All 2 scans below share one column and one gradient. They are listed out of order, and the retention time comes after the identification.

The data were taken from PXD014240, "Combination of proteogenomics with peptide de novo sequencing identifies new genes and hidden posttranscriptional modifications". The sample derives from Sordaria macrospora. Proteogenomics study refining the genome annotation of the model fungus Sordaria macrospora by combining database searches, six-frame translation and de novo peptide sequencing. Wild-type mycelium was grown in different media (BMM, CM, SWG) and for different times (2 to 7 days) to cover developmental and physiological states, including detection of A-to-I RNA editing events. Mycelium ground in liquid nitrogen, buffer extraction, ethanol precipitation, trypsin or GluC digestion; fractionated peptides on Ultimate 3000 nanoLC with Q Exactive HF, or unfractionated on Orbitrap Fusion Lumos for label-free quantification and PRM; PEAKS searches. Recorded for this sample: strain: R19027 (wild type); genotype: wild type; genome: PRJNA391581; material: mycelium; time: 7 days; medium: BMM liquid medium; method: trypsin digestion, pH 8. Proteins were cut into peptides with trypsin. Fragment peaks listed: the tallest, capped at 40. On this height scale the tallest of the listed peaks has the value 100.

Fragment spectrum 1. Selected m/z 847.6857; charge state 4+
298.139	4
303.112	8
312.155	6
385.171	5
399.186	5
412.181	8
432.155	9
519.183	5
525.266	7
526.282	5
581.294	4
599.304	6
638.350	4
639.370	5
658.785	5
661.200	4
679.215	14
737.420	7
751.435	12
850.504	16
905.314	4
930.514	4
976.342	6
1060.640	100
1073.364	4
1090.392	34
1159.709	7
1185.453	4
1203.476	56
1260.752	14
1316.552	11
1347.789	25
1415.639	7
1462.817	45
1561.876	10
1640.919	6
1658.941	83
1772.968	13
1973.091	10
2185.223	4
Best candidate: AC(cam)AESC(cam)PEANILVISNPVN(deam)STVPIVSEIFKK
Match confidence: 98%
Next best: none close
Matched peaks: 751.435 y6, 850.504 y7, 1060.640 y9, 1159.709 y10, 1260.752 y11, 1347.789 y12, 1462.817 y13, 1561.876 y14, 1658.941 y15, 1772.968 y16, 930.514 y17++, 1973.091 y18, 2185.223 y20, 303.112 b3, 432.155 b4, 519.183 b5, 679.215 b6, 905.314 b8, 976.342 b9, 1090.392 b10, 1203.476 b11, 1316.552 b12, 1415.639 b13, 1640.919 y15-H2O, 661.200 b6-H2O, 1073.364 b10-NH3, 1185.453 b11-H2O, 298.139 internal PEA, 312.155 internal PVN(deam), 399.186 internal PVN(deam)S, 412.181 internal PEAN, 525.266 internal PEANI, 599.304 internal PVN(deam)STV, 638.350 internal PEANIL, 639.370 internal PIVSEI
RT (min): 96.0

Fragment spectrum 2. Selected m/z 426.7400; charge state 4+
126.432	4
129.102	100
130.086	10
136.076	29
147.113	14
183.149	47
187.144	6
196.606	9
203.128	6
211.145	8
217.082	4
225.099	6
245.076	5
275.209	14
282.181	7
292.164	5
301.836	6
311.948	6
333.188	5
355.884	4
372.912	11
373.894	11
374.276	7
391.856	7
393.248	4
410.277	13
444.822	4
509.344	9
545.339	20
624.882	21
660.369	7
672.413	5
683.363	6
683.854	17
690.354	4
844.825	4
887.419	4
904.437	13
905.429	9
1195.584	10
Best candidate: KPIAVYKDEN(deam)GNVKK
Match confidence: 98%
Next best: none close
Matched peaks: 147.113 y1, 275.209 y2, 374.276 y3, 545.339 y5, 660.369 y6, 904.437 y8, 1195.584 y10, 683.363 y12++, 410.277 b4, 509.344 b5, 672.413 b6, 129.102 y1-H2O, 130.086 y1-NH3, 887.419 y8-NH3, 393.248 b4-NH3, 282.181 internal PIA, 136.076 immonium Y
RT (min): 5.2